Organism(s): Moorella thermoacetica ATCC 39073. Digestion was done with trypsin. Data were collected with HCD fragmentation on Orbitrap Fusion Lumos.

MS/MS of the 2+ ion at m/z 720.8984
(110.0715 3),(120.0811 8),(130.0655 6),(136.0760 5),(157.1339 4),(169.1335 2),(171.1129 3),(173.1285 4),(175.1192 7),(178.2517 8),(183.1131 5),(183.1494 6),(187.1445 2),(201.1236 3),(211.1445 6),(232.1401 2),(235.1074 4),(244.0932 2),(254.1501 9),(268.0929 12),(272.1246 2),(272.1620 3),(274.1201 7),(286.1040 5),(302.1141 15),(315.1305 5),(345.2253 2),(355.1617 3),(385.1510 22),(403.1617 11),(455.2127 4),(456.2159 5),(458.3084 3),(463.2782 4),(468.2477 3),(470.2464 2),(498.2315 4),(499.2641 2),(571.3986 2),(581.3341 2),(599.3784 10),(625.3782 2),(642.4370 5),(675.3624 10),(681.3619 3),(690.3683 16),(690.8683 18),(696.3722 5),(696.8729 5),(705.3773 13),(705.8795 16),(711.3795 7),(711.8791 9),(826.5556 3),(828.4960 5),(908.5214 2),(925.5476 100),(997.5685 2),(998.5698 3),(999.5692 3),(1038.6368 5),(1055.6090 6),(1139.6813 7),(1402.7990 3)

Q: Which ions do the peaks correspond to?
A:
175.1192  y1 +R
232.1401  y2 +G
345.2253  y3 +L
458.3084  y4 +I
571.3986  y5 +I
642.4370  y6 +A
828.4960  y8 +GE
925.5476  y9 +P
463.2782  y9++
1038.6368  y10 +I
1139.6813  y11 +T
302.1141  b2 +DW
403.1617  b3 +T
908.5214  y9-NH3
385.1510  b3-H2O
498.2315  b4-H2O
274.1201  a2
171.1129  LG internal
183.1494  IP-CO internal
211.1445  IP internal
355.1617  PGEA internal
468.2477  PGEAI internal
581.3341  PGEAII internal

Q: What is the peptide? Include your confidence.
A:
1. DWTIPGEAIILGR | 0.99

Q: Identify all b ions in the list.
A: b2 and b3.

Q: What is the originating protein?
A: Carbon monoxide dehydrogenase/acetyl-CoA synthase subunit alpha (P27988), residues 150 to 162 (shared; other genes: 1).